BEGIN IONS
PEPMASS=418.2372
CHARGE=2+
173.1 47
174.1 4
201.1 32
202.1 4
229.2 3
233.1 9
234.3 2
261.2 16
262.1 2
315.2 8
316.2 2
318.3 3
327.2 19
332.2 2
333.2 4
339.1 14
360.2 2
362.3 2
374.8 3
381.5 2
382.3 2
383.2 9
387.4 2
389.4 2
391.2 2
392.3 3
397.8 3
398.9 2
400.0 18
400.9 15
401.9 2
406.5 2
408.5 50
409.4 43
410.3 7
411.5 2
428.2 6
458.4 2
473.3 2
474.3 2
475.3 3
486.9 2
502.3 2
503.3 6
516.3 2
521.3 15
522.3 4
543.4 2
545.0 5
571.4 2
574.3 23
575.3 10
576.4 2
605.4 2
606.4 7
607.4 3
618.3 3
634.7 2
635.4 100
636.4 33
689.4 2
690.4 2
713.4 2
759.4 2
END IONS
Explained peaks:
m/z 261.2: y2 +NK
m/z 521.3: y4 +LF
m/z 635.4: y5 +N
m/z 318.3: y5++
m/z 374.8: y6++ +L
m/z 201.1: b2 +SL
m/z 315.2: b3 +N
m/z 428.2: b4 +L
m/z 689.4: b6 +FN
m/z 391.2: y3-NH3
m/z 503.3: y4-H2O
m/z 618.3: y5-NH3
m/z 173.1: a2
m/z 522.3: y4 iso1
m/z 636.4: y5 iso1
Top candidate: SLNLFNK, 0.99
Formula: C38H62N10O11; Precursor mass error: -0.1 ppm; Protein: FIST domain-containing protein (CHLRE_08g383450v5, A0A2K3DI79); Taxon: Chlamydomonas reinhardtii; Observed mass: 834.460 Da; Stretches of unproven order: none

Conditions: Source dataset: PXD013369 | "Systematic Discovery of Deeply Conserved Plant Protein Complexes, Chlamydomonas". Sample: Chlamydomonas reinhardtii. Conditions of this sample: run type: fraction series; strain: UTEX 2337 (cell wall-less); material: whole cells; extract: nuclear extract (CelLytic PN kit); method: size exclusion fractionation (BioSep-SEC-s4000), Orbitrap Fusion; fraction: 27. Cleaved with trypsin. Low-resolution MS/MS; allow 0.5 m/z on fragment masses.